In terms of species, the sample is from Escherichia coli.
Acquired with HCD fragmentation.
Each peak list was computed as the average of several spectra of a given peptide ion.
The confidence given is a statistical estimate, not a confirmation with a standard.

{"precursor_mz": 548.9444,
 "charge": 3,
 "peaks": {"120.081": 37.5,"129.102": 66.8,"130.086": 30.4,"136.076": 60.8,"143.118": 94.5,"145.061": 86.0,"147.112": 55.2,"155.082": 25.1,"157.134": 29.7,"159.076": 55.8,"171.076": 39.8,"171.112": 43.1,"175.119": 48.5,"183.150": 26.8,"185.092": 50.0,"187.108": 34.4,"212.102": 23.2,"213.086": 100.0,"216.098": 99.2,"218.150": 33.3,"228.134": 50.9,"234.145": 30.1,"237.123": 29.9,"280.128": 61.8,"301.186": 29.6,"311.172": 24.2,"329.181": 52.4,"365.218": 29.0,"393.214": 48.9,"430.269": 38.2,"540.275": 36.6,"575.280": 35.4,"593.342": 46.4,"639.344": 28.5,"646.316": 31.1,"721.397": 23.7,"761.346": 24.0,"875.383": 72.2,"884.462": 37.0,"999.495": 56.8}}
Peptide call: SGALAGTVLNDANN(deam)QAK
Confidence: low, 55%
Alternatives: SGALAGTVLNDAN(deam)NQAK, low, 40%
The site of the modification is ambiguous.
Source protein: D-galactose/methyl-galactoside binding periplasmic protein MglB (mglB, P0AEE5)
Position in protein: 270-286
Matched peaks (first sequence):
* 147.112 = y1
* 218.150 = y2
* 575.280 = y5
* 646.316 = y6
* 761.346 = y7
* 875.383 = y8
* 145.061 = b2
* 216.098 = b3
* 329.181 = b4
* 129.102 = y1-H2O
* 130.086 = y1-NH3
* 311.172 = b4-H2O
* 540.275 = b7-H2O
* 639.344 = b8-H2O
* 301.186 = a4